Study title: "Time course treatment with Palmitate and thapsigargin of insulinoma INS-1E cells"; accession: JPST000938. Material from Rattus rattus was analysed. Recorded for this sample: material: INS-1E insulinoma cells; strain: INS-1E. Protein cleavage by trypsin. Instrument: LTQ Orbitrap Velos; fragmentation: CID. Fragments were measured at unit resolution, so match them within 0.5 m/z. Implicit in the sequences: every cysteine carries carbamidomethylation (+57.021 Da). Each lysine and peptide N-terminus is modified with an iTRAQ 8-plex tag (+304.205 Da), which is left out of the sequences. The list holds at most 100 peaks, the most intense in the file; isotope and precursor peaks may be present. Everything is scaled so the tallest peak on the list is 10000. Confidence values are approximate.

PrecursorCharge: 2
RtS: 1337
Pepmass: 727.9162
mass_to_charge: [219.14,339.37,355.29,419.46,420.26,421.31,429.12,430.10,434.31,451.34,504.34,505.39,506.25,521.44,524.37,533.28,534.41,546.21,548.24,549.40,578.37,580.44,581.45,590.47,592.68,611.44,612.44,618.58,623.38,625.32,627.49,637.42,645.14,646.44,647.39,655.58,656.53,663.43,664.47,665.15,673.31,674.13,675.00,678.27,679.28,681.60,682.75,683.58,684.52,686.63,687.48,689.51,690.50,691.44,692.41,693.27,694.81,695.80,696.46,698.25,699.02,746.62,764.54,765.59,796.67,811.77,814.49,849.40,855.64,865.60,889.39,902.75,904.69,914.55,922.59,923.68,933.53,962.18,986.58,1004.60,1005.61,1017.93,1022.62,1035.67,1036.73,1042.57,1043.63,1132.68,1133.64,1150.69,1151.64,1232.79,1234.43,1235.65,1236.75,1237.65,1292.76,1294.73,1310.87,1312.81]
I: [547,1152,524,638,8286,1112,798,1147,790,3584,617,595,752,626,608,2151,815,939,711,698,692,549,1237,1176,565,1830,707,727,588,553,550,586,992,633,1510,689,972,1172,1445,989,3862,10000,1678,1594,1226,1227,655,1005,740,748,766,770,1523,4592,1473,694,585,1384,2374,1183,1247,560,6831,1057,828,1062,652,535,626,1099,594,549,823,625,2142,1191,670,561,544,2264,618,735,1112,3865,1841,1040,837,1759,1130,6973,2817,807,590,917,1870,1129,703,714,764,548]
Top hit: DIGTPSEK
Certainty: tentative
Lower-ranked matches: DLGTPSEK [tentative]
I/L variants: identical fragment masses.
Precursor neutral mass: 1453.818 Da
Assigned peaks for the first candidate: y1 451.34, y2 580.44, y4 764.54, y5 865.60, y6 922.59, y7 1035.67, b1 420.26, b2 533.28, b3 590.47, b4 691.44, b7 1004.60, y1-NH3 434.31, b7-H2O 986.58, a4 663.43, b1 isotope 421.31, b2 isotope 534.41, b4 isotope 692.41, y4 isotope 765.59, y6 isotope 923.68, b7 isotope 1005.61, y7 isotope 1036.73